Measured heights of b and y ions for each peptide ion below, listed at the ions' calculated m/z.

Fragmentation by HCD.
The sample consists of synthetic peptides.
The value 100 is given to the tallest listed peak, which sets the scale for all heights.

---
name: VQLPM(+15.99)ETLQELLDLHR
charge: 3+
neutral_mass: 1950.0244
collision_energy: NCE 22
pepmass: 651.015
mass: [175.119, 228.134, 312.178, 341.218, 540.289, 653.373, 757.388, 766.457, 805.914, 862.456, 895.500]
y: [1, 52, 1, 24, 4, 4, 2, 1, 100, 71, 1]
label: ["y1", "b2", "y2", "b3", "y4", "y5", "y12++", "y6", "y13++", "y14++", "y7"]

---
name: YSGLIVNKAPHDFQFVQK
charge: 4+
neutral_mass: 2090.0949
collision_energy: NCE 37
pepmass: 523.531
mass: [147.113, 251.103, 261.158, 275.171, 308.124, 325.187, 374.240, 394.221, 421.208, 521.308, 522.298, 524.272, 524.764, 534.292, 573.291, 608.809, 633.361, 648.341, 649.367, 721.875, 729.878, 779.412, 796.435, 835.954, 911.462, 1048.521, 1145.574, 1216.611]
y: [70, 50, 12, 66, 88, 8, 38, 26, 74, 50, 13, 13, 74, 25, 73, 25, 12, 5, 23, 9, 54, 33, 34, 8, 52, 25, 100, 25]
label: ["y1", "b2", "y4++", "y2", "b3", "y5++", "y3", "b11+++", "b4", "y4", "b10++", "b14+++", "y8++", "b5", "y9++", "y10++", "b6", "b12++", "y5", "b13++", "y12++", "y13++", "y6", "y14++", "y7", "y8", "y9", "y10"]

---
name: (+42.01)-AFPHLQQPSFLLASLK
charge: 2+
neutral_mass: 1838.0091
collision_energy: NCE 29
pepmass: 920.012
mass: [147.113, 260.197, 261.123, 347.229, 358.176, 418.266, 495.235, 531.350, 598.298, 608.319, 644.434, 654.840, 711.382, 736.378, 741.427, 746.901, 789.954, 863.488, 864.436, 975.587, 1103.646, 1195.589, 1231.704, 1308.674, 1344.789, 1481.848, 1492.795]
y: [22, 22, 6, 33, 6, 23, 29, 14, 9, 24, 5, 24, 10, 20, 12, 7, 100, 22, 44, 38, 13, 8, 19, 13, 6, 5, 6]
label: ["y1", "y2", "b2", "y3", "b3", "y4", "b4", "y5", "b10++", "b5", "y6", "b11++", "b12++", "b6", "y13++", "b13++", "y14++", "y15++", "b7", "y9", "y10", "b10", "y11", "b11", "y12", "y13", "b13"]

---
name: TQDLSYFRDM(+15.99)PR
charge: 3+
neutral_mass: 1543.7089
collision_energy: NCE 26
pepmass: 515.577
mass: [230.114, 345.140, 419.207, 500.737, 544.253, 545.257, 600.795, 658.309, 690.335, 722.338]
y: [14, 4, 4, 4, 15, 1, 18, 100, 3, 12]
label: ["b2", "b3", "y3", "y7++", "y8++", "b5", "y9++", "y10++", "y5", "y11++"]

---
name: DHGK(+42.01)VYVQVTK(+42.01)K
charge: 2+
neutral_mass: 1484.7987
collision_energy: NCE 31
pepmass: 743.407
mass: [147.113, 253.093, 310.115, 317.218, 418.266, 421.214, 480.220, 517.334, 579.289, 645.393, 685.893, 742.352, 744.461, 841.420, 907.525, 969.479, 1006.593, 1068.547, 1169.595, 1176.699, 1233.720]
y: [18, 100, 18, 41, 44, 4, 56, 19, 40, 17, 29, 21, 21, 26, 48, 21, 33, 16, 5, 16, 71]
label: ["y1", "b2", "b3", "y2", "y3", "b7++", "b4", "y4", "b5", "y5", "y11++", "b6", "y6", "b7", "y7", "b8", "y8", "b9", "b10", "y9", "y10"]

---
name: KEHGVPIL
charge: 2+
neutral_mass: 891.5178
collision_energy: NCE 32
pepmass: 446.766
mass: [132.102, 245.186, 258.145, 276.150, 324.677, 342.239, 381.219, 395.204, 452.225, 551.294, 648.346, 761.430, 764.430]
y: [29, 8, 5, 11, 100, 19, 11, 7, 6, 82, 11, 21, 2]
label: ["y1", "y2", "b2", "b5++", "b6++", "y3", "b7++", "b3", "b4", "b5", "b6", "b7", "y7"]

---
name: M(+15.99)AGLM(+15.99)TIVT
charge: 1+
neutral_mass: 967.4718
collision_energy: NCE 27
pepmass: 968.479
mass: [219.080, 219.134, 276.101, 332.218, 389.185, 536.221, 580.301, 637.268, 750.352, 849.421]
y: [19, 3, 19, 1, 73, 89, 14, 68, 100, 72]
label: ["b2", "y2", "b3", "y3", "b4", "b5", "y5", "b6", "b7", "b8"]

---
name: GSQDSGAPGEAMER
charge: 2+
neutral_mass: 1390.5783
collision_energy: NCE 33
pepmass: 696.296
mass: [145.061, 175.119, 273.119, 304.162, 388.146, 395.182, 435.202, 475.178, 506.239, 603.237, 635.282, 692.303, 789.356, 860.393, 917.415, 1004.447, 1119.474]
y: [3, 6, 3, 2, 8, 5, 2, 3, 9, 6, 1, 4, 100, 11, 26, 22, 18]
label: ["b2", "y1", "b3", "y2", "b4", "y7++", "y3", "b5", "y4", "b7", "y5", "y6", "y7", "y8", "y9", "y10", "y11"]

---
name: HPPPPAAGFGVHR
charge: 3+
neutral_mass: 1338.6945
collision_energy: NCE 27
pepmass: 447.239
mass: [156.593, 175.119, 206.127, 215.116, 234.638, 235.119, 263.642, 299.161, 308.172, 312.178, 332.172, 334.679, 336.682, 363.190, 372.201, 411.246, 429.224, 436.724, 456.246, 465.235, 468.268, 504.772, 514.769, 553.299, 583.299, 597.314, 601.825, 615.336, 668.352, 672.358, 725.373, 743.395, 814.432, 872.441, 911.485, 929.463, 1008.537, 1028.531]
y: [2, 14, 3, 11, 14, 33, 20, 11, 33, 19, 23, 16, 37, 6, 25, 14, 34, 2, 9, 2, 100, 43, 1, 48, 2, 54, 53, 30, 12, 63, 42, 32, 14, 2, 8, 3, 5, 1]
label: ["y2++", "y1", "y3++", "b4++", "y4++", "b2", "b5++", "b6++", "y5++", "y2", "b3", "b7++", "y6++", "b8++", "y7++", "y3", "b4", "b9++", "y9++", "b10++", "y4", "y10++", "b11++", "y11++", "b12++", "b6", "y12++", "y5", "b7", "y6", "b8", "y7", "y8", "b9", "y9", "b10", "y10", "b11"]

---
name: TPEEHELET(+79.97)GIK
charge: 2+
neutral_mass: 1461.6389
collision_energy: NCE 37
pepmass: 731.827
mass: [147.113, 199.108, 317.218, 328.150, 457.193, 594.252, 723.294, 836.378]
y: [100, 39, 27, 24, 15, 16, 17, 13]
label: ["y1", "b2", "y3", "b3", "b4", "b5", "b6", "b7"]

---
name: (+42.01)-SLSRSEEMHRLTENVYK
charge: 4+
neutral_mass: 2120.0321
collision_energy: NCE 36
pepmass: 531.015
mass: [147.113, 243.134, 287.153, 310.176, 330.166, 351.674, 387.212, 409.245, 419.200, 430.892, 486.267, 490.577, 511.785, 523.287, 533.591, 571.606, 573.299, 580.315, 597.965, 626.976, 628.296, 645.835, 652.330, 664.670, 684.838, 702.342, 710.356, 735.362, 753.378, 774.877, 799.883, 818.393, 831.384, 856.905, 866.462, 906.439, 1022.563]
y: [65, 2, 2, 64, 1, 1, 4, 5, 1, 4, 3, 4, 4, 8, 2, 6, 10, 21, 5, 100, 3, 17, 3, 64, 1, 21, 9, 15, 4, 2, 8, 6, 14, 22, 3, 3, 1]
label: ["y1", "b2", "b5++", "y2", "b3", "b6++", "y9+++", "y3", "b10+++", "y10+++", "b4", "b12+++", "y8++", "y4", "b13+++", "b14+++", "b5", "y9++", "y14+++", "y15+++", "b10++", "y10++", "y5", "y16+++", "b11++", "b6", "y11++", "b12++", "y6", "y12++", "b13++", "y13++", "b7", "b14++", "y7", "b15++", "y8"]

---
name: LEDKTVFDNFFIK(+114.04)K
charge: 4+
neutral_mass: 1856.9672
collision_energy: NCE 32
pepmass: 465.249
mass: [147.113, 243.134, 325.205, 358.161, 389.251, 474.737, 486.256, 502.335, 531.759, 587.304, 605.293, 649.403, 686.372, 796.472, 833.440, 948.467, 1062.510, 1209.579]
y: [15, 28, 3, 5, 93, 8, 8, 100, 13, 13, 7, 53, 12, 9, 9, 27, 31, 3]
label: ["y1", "b2", "y4++", "b3", "y2", "b8++", "b4", "y3", "b9++", "b5", "b10++", "y4", "b6", "y5", "b7", "b8", "b9", "b10"]

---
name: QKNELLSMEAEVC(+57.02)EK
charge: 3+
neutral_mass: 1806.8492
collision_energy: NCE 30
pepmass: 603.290
mass: [147.113, 276.155, 307.169, 368.171, 407.227, 436.186, 498.212, 500.246, 535.254, 537.268, 613.330, 637.308, 664.297, 726.414, 735.334, 813.446, 864.377, 995.417, 1073.530, 1082.449, 1195.533]
y: [11, 10, 6, 2, 2, 49, 9, 4, 41, 6, 14, 2, 45, 8, 100, 13, 82, 23, 1, 32, 2]
label: ["y1", "y2", "b5++", "y6++", "b7++", "y3", "y8++", "b4", "y4", "b9++", "b5", "b11++", "y5", "b6", "y6", "b7", "y7", "y8", "b9", "y9", "y10"]

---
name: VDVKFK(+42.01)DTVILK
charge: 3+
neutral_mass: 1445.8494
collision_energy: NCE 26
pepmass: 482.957
mass: [147.113, 215.103, 260.197, 373.281, 472.349, 488.261, 503.303, 567.350, 573.397, 616.884, 674.398, 688.424, 858.529, 975.515, 1005.598, 1133.693]
y: [4, 11, 6, 4, 2, 2, 2, 22, 4, 56, 100, 5, 4, 3, 13, 2]
label: ["y1", "b2", "y2", "y3", "y4", "b8++", "y8++", "y9++", "y5", "y10++", "y11++", "y6", "y7", "b8", "y8", "y9"]